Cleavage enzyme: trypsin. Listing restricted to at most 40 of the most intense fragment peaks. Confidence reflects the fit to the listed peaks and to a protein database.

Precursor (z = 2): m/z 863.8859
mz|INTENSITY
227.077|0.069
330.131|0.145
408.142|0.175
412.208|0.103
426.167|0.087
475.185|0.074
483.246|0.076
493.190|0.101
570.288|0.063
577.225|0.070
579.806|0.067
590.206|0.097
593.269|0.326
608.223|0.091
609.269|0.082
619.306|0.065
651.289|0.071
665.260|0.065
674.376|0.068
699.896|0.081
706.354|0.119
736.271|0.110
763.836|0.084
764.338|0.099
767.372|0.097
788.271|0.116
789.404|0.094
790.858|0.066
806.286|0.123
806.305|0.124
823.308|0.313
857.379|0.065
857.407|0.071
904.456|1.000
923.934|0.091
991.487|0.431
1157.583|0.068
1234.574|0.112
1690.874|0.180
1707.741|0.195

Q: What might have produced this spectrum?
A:
1) EAYEDQSPTIDATMR: secure

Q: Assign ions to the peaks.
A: {"408.142": "int(YED)", "475.185": "b(4)-H2O", "493.190": "b(4)", "590.206": "b(5)-H2O", "593.269": "y(5)", "608.223": "b(5)", "609.269": "y(11)-NH3++", "706.354": "y(6)", "736.271": "b(6)", "763.836": "y(13)++", "764.338": "y(13)++ 13C", "789.404": "y(7)-H2O", "790.858": "y(14)-NH3++", "806.286": "b(7)-NH3", "823.308": "b(7)", "904.456": "y(8)", "991.487": "y(9)", "1234.574": "y(11)"}

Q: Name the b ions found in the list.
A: b4, b5, b6 and b7.

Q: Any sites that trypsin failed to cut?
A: No.